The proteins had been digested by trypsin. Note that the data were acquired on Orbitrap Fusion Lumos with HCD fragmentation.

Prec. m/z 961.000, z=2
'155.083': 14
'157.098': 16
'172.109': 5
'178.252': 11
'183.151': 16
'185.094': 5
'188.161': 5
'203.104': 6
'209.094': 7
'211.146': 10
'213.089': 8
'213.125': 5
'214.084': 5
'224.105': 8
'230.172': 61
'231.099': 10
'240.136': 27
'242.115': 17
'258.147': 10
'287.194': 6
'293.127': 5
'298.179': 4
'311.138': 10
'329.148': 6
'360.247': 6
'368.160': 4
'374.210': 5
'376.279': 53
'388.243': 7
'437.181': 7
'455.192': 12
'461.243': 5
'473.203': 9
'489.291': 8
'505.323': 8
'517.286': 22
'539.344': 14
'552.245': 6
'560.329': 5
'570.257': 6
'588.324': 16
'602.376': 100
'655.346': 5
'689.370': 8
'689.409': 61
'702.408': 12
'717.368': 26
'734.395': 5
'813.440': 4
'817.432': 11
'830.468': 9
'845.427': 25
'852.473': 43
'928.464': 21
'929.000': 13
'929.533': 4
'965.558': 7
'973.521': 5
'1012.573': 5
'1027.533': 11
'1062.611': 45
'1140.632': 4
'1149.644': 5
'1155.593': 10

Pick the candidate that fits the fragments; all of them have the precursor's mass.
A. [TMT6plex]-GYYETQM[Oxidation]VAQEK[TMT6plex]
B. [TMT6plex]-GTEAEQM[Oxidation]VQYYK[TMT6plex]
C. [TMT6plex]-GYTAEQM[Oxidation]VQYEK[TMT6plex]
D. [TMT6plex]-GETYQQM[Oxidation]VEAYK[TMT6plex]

Best fit: B

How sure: very strong, 99%
Peaks accounted for:
y1 376.279
y2 539.344
y3 702.408
y4 830.468
y5 929.533
b1 287.194
b2 388.243
b3 517.286
b4 588.324
b5 717.368
b6 845.427
y4-NH3 813.440
y6-CH4SO 1012.573
y7-CH4SO 1140.632
b7-CH4SO 928.464
b8-CH4SO 1027.533
b9-CH4SO 1155.593
a2 360.247
a3 489.291
a4 560.329
a5 689.370
a6 817.432
p-CH4SO 2+ 929.000
AEQ-H2O internal 311.138
AEQ internal 329.148
intact tag 230.172